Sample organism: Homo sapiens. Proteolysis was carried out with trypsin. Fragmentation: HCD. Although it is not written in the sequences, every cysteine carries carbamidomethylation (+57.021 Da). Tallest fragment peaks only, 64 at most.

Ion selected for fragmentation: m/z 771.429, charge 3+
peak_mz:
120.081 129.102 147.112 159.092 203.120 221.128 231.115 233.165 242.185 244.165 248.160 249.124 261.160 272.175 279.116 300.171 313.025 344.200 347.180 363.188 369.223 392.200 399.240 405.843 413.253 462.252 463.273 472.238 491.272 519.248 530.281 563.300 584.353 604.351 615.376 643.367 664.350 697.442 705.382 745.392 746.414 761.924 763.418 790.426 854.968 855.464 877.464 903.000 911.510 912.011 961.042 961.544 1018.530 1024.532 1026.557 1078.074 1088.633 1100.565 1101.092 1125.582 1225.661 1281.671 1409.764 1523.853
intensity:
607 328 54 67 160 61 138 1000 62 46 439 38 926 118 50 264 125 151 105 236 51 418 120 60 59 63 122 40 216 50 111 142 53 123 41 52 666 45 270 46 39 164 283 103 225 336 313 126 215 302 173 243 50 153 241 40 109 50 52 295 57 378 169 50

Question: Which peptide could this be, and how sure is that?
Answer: LFMVLWLKGVTFNVTTVDTK, 99%

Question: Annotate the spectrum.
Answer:
| m/z | ion |
|---|---|
| 120.081 | imm. F |
| 129.102 | y1-H2O |
| 147.112 | y1 |
| 159.092 | imm. W |
| 203.120 | internal MV-CO |
| 221.128 | internal TF-CO |
| 231.115 | internal MV |
| 233.165 | a2 |
| 242.185 | internal LK |
| 248.160 | y2 |
| 249.124 | internal TF |
| 261.160 | b2 |
| 272.175 | internal LW-CO |
| 279.116 | internal FM |
| 300.171 | internal LW |
| 344.200 | internal MVL |
| 363.188 | y3 |
| 392.200 | b3 |
| 399.240 | internal VLW |
| 413.253 | internal LWL |
| 462.252 | y4 |
| 463.273 | a4 |
| 491.272 | b4 |
| 530.281 | internal MVLW |
| 563.300 | y5 |
| 604.351 | b5 |
| 664.350 | y6 |
| 705.382 | y13(2+) |
| 761.924 | y14(2+) |
| 763.418 | y7 |
| 790.426 | b6 |
| 854.968 | y15(2+) |
| 855.464 | y15(2+) M+1 |
| 877.464 | y8 |
| 903.000 | y16-NH3(2+) |
| 911.510 | y16(2+) |
| 912.011 | y16(2+) M+1 |
| 961.042 | y17(2+) |
| 961.544 | y17(2+) M+1 |
| 1024.532 | y9 |
| 1026.557 | y18(2+) |
| 1088.633 | b9 |
| 1125.582 | y10 |
| 1281.671 | y12 |
| 1409.764 | y13 |

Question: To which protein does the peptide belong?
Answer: Chloride intracellular channel protein 1 (CLIC1, O00299), residues 30 to 49.

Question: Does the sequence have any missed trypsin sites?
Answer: The count is 1, after K8.

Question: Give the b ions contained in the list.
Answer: b2, b3, b4, b5, b6 and b9.

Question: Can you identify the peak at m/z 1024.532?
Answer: Peak at m/z 1024.532, assigned y9: the last 9 residues (FNVTTVDTK), charge 1+.